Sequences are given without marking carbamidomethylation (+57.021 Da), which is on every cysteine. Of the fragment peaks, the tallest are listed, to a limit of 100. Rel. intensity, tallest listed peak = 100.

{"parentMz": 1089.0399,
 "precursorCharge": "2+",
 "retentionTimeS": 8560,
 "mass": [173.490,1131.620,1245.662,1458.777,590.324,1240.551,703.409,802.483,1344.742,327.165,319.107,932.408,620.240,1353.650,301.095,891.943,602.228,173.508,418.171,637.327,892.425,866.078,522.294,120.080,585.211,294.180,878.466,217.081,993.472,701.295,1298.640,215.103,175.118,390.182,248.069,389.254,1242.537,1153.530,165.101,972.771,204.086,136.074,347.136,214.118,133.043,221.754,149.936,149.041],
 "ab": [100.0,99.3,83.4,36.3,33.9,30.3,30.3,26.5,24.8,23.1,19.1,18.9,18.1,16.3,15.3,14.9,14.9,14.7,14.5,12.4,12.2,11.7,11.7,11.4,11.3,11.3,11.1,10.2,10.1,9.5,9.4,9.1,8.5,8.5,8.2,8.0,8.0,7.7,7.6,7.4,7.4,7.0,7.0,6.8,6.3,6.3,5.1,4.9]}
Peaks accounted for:
| m/z | ion |
|---|---|
| 175.12 | y1 |
| 389.25 | y3 |
| 590.32 | y5 |
| 703.41 | y6 |
| 802.48 | y7 |
| 1131.62 | y10 |
| 1245.66 | y11 |
| 1344.74 | y12 |
| 1458.78 | y13 |
| 319.11 | b3 |
| 418.17 | b4 |
| 620.24 | b6 |
| 932.41 | b9 |
| 301.10 | b3-H2O |
| 602.23 | b6-H2O |
| 701.30 | b7-H2O |
| 390.18 | a4 |
| 214.12 | internal VN |
| 215.10 | internal DV |
| 248.07 | internal SC |
| 347.14 | internal SCV |
| 133.04 | imm. C(cam) |
Peptide matches:
#1 ASCVSDVNVNPTMVISNTLR (very strong, 99%)
Molecular formula: C89H153N27O32S2 | Precursor mass error: +1.7 ppm | Matched intensity: 57% | Cleavages seen: 12 of 19 | Measured neutral mass: 2176.065 Da

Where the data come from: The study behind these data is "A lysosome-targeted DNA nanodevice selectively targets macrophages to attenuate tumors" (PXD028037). The specimen is from Mus musculus. Proteins were proteolysed with trypsin. For these measurements the instrument was Orbitrap Fusion Lumos and fragmentation was done by HCD.